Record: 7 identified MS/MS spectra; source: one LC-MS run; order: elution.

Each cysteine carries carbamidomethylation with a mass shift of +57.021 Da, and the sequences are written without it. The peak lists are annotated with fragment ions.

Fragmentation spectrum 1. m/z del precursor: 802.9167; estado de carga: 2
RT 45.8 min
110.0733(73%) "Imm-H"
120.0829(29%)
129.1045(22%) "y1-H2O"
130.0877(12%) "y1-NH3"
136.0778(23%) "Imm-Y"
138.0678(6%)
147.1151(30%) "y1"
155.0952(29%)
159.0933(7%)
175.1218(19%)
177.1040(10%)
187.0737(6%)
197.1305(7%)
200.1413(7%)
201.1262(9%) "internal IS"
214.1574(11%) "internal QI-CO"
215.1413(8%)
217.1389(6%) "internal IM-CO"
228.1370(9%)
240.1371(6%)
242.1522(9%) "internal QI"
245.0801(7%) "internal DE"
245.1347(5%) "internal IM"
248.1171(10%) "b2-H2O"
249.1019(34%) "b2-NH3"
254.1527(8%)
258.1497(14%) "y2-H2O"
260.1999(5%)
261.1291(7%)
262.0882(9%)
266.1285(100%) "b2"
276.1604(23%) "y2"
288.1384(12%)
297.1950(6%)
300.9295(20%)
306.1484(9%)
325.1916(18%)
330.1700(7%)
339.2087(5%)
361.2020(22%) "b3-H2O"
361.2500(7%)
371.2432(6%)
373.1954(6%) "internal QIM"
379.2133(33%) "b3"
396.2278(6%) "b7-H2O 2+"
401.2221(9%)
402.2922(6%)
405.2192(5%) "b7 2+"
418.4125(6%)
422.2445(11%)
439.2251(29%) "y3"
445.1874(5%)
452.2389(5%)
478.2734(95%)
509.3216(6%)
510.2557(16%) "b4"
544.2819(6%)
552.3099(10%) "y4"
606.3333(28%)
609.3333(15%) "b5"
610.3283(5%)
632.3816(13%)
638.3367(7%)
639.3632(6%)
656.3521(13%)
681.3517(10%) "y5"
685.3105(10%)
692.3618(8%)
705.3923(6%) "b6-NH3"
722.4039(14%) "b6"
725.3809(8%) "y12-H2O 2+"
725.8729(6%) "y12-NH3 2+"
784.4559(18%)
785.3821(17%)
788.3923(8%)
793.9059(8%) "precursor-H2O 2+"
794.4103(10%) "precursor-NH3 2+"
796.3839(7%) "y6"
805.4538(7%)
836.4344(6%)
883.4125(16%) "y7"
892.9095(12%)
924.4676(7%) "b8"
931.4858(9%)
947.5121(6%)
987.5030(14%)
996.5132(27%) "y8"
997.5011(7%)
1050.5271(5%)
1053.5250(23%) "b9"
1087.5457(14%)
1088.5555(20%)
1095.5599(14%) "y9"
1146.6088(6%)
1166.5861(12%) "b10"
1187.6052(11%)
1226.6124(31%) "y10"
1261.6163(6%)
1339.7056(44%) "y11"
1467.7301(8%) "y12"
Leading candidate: HQIMVISDEIYEK (99%)
Mass error: +17.0 ppm; Bond coverage: 12 of 12

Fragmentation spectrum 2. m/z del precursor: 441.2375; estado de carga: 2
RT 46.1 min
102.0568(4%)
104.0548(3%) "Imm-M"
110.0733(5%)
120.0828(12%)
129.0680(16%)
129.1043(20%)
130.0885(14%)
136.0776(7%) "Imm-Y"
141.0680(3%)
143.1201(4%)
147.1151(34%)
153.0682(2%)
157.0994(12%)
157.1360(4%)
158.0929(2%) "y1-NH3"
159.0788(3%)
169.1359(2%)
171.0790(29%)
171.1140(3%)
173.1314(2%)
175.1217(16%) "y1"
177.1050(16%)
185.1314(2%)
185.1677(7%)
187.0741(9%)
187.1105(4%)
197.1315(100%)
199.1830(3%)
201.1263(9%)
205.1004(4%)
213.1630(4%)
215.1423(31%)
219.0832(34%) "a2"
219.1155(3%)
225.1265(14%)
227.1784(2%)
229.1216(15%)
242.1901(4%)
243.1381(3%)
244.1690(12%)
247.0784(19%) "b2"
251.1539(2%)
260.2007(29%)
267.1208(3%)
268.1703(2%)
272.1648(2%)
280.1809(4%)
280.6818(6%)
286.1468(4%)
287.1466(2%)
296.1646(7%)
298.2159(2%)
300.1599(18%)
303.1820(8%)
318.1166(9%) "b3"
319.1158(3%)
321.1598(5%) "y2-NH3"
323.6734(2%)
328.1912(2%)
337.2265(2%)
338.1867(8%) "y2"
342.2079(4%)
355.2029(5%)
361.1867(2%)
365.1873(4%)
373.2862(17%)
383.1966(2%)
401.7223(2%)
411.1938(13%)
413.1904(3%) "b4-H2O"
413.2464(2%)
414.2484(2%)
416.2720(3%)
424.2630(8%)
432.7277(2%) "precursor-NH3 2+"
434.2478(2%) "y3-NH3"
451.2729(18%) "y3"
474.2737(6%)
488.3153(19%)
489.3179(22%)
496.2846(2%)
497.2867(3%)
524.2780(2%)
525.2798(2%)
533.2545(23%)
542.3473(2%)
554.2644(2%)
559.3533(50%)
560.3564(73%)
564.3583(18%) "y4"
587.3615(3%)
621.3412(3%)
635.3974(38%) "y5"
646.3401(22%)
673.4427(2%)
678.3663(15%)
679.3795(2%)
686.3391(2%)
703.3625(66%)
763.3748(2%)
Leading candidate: DMAILYR (98%)
Mass error: +14.5 ppm; Bond coverage: 5 of 6

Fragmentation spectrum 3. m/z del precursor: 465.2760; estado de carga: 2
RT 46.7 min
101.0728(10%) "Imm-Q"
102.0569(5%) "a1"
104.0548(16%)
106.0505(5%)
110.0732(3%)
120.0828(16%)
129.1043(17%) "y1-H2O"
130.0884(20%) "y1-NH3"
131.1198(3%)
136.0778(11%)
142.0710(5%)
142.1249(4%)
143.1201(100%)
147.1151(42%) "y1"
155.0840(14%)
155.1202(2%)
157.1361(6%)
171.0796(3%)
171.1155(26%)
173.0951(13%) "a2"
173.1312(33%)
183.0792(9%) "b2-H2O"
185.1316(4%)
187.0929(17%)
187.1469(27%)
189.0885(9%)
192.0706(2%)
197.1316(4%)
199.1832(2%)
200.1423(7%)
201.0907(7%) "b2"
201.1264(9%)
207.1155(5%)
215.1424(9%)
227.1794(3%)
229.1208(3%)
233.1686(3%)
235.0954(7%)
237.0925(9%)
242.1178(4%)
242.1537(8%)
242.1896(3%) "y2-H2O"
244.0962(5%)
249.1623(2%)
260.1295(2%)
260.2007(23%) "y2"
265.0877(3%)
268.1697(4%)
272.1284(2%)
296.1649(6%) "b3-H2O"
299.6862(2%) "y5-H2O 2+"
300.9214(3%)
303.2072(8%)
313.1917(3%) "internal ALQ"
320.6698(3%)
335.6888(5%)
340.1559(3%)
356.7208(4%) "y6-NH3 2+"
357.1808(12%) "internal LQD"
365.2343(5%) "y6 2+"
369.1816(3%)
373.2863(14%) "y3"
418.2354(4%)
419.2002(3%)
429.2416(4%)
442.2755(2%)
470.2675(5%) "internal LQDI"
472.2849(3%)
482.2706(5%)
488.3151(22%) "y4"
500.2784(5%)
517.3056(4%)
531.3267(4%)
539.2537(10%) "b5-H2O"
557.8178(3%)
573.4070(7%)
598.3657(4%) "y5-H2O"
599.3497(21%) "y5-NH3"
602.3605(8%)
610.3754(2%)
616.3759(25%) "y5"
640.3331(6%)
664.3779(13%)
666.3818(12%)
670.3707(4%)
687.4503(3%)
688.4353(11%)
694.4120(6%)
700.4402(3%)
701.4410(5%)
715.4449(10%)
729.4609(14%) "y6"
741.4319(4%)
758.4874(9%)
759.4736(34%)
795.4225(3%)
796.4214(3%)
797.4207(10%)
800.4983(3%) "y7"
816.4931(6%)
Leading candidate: EALQDIIK (99%)
Mass error: +15.6 ppm; Bond coverage: 7 of 7
Probable second peptide in the scan: MMFVDGVK, 2+, precursor 463.73. Ions: 303.2072 is y3; 418.2354 is y4; 517.3056 is y5; 664.3779 is y6; 795.4225 is y7

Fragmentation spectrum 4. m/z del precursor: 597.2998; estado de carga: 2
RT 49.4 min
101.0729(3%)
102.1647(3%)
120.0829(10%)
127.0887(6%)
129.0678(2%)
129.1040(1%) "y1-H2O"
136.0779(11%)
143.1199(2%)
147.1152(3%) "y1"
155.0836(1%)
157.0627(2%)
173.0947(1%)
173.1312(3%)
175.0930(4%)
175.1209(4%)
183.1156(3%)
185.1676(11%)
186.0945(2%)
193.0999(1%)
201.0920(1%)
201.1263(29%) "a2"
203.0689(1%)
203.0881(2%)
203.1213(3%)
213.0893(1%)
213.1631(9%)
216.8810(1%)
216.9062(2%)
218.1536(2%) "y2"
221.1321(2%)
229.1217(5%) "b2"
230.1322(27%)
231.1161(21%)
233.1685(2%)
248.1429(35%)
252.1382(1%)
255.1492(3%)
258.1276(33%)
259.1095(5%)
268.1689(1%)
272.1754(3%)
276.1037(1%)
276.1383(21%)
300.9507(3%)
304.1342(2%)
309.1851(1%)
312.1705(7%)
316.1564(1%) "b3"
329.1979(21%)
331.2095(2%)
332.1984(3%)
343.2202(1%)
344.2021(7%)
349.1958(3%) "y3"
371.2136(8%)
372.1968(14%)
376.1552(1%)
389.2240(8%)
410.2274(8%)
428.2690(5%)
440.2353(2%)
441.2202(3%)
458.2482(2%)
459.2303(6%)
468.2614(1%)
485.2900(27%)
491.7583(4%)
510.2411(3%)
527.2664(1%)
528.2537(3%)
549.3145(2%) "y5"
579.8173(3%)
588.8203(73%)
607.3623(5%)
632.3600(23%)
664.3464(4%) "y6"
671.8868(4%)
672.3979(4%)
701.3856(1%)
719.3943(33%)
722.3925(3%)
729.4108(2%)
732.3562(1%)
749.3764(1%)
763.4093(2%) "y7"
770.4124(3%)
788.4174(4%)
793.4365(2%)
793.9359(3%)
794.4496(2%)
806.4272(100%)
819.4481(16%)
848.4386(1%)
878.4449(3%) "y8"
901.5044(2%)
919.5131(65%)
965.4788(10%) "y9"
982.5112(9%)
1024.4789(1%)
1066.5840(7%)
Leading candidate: DLSDVDSIMAK (90%)
Mass error: +17.2 ppm; Bond coverage: 8 of 10
Probable second peptide in the scan: QFISSFGVGPR, 2+, precursor 597.83. Ions: 175.1209 is y1; 272.1754 is y2; 276.1383 is b2; 329.1979 is y3; 389.2240 is b3; 428.2690 is y4; 485.2900 is y5; 632.3600 is y6; 719.3943 is y7; 806.4272 is y8; 919.5131 is y9; 1066.5840 is y10

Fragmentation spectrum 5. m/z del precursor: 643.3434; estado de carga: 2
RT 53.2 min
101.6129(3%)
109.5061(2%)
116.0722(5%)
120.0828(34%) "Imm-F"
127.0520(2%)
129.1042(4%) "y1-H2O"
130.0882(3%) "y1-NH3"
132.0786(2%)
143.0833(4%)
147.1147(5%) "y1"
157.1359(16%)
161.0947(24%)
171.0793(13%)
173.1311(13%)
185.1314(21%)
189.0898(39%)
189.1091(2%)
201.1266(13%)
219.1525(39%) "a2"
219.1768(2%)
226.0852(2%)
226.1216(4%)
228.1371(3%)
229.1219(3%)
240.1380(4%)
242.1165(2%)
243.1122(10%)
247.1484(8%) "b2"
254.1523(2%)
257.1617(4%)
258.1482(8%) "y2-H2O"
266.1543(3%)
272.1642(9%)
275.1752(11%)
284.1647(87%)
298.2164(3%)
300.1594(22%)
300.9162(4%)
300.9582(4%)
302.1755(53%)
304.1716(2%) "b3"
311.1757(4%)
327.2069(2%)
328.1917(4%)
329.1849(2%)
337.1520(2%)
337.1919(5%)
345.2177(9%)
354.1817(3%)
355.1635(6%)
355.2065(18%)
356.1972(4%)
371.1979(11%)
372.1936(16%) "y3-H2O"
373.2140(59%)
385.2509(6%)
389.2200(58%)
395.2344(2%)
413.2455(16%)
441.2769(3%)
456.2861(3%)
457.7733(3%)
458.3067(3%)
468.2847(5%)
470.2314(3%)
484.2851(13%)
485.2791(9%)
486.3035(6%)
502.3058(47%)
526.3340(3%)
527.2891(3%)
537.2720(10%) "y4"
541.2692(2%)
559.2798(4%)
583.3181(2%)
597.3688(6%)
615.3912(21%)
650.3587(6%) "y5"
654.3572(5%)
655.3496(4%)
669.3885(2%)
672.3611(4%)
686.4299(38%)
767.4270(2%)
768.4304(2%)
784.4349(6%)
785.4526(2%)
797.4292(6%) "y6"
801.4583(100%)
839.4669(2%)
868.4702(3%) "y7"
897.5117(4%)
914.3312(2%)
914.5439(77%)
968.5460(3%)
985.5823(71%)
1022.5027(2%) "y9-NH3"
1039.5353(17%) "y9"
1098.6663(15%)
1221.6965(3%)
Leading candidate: FVGNAFIFNEK (90%)
Mass error: +17.1 ppm; Bond coverage: 7 of 10
Probable second peptide in the scan: TSLAIDAIINQK, 2+, precursor 643.88. Ions: 189.0898 is b2; 275.1752 is y2; 302.1755 is b3; 373.2140 is b4; 389.2200 is y3; 502.3058 is y4; 615.3912 is y5; 672.3611 is b7; 686.4299 is y6; 785.4526 is b8; 801.4583 is y7; 914.5439 is y8; 985.5823 is y9; 1098.6663 is y10

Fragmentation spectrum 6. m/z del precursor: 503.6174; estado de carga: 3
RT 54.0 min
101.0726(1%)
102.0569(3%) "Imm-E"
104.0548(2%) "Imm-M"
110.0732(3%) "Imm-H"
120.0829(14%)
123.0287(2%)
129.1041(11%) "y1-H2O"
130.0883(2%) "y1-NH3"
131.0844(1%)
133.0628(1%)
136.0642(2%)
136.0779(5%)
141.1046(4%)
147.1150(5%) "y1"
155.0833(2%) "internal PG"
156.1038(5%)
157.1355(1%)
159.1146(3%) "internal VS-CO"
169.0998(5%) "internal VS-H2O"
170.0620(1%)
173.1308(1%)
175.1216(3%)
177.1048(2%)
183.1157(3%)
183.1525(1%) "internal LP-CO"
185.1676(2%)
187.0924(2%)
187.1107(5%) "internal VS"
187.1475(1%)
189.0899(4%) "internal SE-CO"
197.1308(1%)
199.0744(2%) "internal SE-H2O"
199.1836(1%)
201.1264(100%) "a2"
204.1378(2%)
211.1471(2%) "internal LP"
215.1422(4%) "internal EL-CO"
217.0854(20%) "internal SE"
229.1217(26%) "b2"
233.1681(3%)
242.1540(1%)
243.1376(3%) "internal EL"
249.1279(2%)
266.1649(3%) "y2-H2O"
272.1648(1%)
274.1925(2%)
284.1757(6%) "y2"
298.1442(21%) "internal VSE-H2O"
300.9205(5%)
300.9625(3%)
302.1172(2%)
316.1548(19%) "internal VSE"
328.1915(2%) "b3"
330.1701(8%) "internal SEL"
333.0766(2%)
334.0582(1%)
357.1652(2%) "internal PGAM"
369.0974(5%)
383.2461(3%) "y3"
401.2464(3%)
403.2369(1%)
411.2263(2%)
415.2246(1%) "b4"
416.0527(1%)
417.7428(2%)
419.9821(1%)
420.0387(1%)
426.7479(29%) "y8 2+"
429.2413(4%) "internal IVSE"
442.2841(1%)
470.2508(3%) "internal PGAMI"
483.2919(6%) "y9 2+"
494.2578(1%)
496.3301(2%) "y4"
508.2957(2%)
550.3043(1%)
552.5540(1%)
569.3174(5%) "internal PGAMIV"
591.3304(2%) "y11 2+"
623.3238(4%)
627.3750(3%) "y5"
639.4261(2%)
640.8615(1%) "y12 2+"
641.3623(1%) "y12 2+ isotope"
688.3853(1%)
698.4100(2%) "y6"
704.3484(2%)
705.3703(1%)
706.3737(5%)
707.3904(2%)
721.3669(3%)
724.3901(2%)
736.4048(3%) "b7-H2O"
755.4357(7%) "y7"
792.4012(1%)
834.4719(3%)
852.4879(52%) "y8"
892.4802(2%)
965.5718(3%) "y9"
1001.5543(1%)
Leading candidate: DIVSELPGAMIVHK (99%)
Mass error: +15.6 ppm; Bond coverage: 12 of 13

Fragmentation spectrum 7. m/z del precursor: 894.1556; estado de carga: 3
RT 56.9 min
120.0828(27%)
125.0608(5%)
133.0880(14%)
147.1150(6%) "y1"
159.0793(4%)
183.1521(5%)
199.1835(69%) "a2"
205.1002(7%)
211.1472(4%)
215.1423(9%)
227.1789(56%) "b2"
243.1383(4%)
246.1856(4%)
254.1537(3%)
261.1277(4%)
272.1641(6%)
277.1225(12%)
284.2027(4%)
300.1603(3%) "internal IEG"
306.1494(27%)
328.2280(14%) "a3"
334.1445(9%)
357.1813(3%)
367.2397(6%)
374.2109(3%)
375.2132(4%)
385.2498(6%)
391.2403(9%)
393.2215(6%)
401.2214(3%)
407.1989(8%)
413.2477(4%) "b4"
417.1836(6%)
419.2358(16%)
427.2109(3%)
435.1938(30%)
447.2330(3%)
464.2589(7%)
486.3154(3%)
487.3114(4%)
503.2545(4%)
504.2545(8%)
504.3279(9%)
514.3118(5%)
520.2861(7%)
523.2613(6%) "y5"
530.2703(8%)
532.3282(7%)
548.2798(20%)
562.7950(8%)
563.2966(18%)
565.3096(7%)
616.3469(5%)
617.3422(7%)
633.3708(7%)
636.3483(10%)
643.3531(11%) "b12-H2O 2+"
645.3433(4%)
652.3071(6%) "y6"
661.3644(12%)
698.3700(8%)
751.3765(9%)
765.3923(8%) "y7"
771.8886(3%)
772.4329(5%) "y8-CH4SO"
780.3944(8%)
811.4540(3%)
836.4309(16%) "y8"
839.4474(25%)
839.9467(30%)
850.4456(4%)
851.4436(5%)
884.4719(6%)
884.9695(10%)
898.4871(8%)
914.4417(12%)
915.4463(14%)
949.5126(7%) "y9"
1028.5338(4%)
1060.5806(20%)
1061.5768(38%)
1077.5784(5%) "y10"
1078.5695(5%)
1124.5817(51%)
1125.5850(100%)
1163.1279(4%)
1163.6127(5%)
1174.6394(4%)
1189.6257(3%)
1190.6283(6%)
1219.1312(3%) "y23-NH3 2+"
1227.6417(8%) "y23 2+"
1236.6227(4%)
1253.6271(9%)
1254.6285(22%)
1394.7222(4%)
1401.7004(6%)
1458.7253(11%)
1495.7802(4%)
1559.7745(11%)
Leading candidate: IIEGLNQVLHADQTAQIALETM[+15.9949]AGK (90%)
Mass error: +20.4 ppm; Bond coverage: 9 of 24
Probable second peptide in the scan: ILTGFEPIYDATAM[+15.9949]VK, 2+, precursor 892.98. Ions: 246.1856 is y2; 385.2498 is b4; 393.2215 is y3; 464.2589 is y4; 565.3096 is y5; 636.3483 is y6; 661.3644 is b6; 751.3765 is y7; 914.4417 is y8; 1124.5817 is y10; 1253.6271 is y11

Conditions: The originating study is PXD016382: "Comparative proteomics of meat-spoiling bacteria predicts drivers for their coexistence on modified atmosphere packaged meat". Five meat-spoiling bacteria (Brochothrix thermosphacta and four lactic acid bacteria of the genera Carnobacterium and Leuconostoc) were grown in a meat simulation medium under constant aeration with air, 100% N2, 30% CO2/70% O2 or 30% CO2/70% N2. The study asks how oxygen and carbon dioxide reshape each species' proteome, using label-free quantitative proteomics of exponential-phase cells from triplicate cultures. Conditions of this sample: material: bacterial cells; medium: meat simulation medium; time: exponential growth phase. Cleaved with trypsin. Which instrument and fragmentation? Q Exactive HF-X and HCD.